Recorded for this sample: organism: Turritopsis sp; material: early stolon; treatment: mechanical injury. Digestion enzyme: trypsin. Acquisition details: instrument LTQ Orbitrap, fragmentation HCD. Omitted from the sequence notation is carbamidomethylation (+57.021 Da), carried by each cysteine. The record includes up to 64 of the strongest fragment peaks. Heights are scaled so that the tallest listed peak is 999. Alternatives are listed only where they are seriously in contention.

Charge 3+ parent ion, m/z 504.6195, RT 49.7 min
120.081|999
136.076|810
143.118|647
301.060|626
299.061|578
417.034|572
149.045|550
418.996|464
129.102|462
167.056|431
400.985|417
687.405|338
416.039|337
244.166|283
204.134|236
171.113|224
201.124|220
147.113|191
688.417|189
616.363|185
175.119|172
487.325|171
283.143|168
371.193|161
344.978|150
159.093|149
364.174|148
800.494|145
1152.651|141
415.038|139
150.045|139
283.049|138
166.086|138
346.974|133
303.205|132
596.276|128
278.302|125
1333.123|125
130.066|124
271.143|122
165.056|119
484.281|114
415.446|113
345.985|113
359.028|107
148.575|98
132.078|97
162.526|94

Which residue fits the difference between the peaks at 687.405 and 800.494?
The gap amounts to 113.089; the matching residue is leucine or isoleucine (L/I) at residue mass 113.084.

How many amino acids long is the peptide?
16 residues long.

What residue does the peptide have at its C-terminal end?
K (lysine).

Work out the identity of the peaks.
y1 +K (147.113) | y2 +G (204.134) | y3 +V (303.205) | y5 +AL (487.325) | y5++ (244.166) | y6 +E (616.363) | y7 +A (687.405) | y8 +I (800.494) | b2 +AV (171.113) | b4 +EA (371.193) | y1-H2O (129.102) | a2 (143.118) | int. VNG (271.143)

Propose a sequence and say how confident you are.
AVEAVNGAIAEALVGK
Confidence in the match: high
Other possibilities: none close